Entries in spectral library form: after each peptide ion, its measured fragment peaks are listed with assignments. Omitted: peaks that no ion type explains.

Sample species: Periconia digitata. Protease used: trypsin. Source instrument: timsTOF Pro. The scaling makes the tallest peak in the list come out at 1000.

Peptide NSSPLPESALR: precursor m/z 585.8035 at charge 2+
MZ = 271.100 I = 15 ann = b3-H2O+
MZ = 289.118 I = 14 ann = b3+
MZ = 298.173 I = 25 ann = SPL internal
MZ = 336.684 I = 31 ann = y6++
MZ = 446.268 I = 35 ann = y4+
MZ = 476.762 I = 19 ann = y9-NH3++
MZ = 499.249 I = 23 ann = b5+
MZ = 558.291 I = 12 ann = y5-NH3+
MZ = 575.306 I = 42 ann = y5+
MZ = 654.345 I = 59 ann = y6-H2O+
MZ = 672.361 I = 773 ann = y6+
MZ = 785.445 I = 92 ann = y7+
MZ = 882.500 I = 1000 ann = y8+
MZ = 951.522 I = 71 ann = y9-H2O+
MZ = 969.532 I = 378 ann = y9+
MZ = 996.515 I = 11 ann = b10+
MZ = 1056.554 I = 11 ann = y10+
Match probability: 99%